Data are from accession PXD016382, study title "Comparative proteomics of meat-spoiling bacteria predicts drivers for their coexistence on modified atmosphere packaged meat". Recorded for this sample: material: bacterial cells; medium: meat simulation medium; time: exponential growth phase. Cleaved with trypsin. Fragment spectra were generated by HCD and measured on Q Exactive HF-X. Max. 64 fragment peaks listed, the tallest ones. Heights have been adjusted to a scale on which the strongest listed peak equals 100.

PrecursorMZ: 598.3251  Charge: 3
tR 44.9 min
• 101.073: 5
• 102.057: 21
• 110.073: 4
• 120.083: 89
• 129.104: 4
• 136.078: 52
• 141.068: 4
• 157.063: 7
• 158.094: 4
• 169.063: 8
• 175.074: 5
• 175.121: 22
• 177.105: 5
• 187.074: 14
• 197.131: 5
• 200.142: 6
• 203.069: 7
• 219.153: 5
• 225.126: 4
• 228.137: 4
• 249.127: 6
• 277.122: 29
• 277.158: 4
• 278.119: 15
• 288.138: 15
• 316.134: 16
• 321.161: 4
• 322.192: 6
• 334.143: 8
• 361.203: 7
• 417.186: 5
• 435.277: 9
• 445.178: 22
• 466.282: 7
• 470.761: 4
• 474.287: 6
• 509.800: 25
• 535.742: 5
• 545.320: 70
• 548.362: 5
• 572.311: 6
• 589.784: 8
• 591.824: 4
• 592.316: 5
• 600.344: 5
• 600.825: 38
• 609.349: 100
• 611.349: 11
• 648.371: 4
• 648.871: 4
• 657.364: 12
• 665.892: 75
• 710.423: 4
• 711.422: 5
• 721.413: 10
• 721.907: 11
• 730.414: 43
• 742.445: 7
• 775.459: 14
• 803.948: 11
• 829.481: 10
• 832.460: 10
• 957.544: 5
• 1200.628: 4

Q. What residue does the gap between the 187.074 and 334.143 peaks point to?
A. Gap 147.069: phenylalanine (F), residue mass 147.068.

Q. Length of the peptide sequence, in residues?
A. The peptide is 15 residues long.

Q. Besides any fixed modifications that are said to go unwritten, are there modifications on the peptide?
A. No, nothing to report.

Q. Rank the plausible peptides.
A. EGFELQASRPQVIYR (almost certain, 99%)

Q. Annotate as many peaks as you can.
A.
101.07 → immonium Q
102.06 → a1
120.08 → immonium F
136.08 → immonium Y
158.09 → y1-17
169.06 → b2-18
175.12 → y1
187.07 → b2
200.14 → int(QV-28)
228.14 → int(QV)
249.13 → int(FE-28)
277.12 → int(FE)
277.16 → int(IY)
316.13 → b3-18
321.16 → y2-17
334.14 → b3
445.18 → b4-18
466.28 → y7^2
509.80 → y8^2
545.32 → y9^2
592.32 → parent-18^3
600.34 → y10-18^2
609.35 → y10^2
665.89 → y11^2
721.41 → y12-18^2
721.91 → y12-17^2
730.41 → y12^2
775.46 → y6
803.95 → y13^2
832.46 → y14^2
Probable co-eluting peptide: SDYNLGGEQSGHIIFR/3 at m/z 598.30, with b2 203.07, y2 322.19, y3 435.28, y4 548.36, y6 742.45, y7 829.48, y8 957.54, y11 1200.63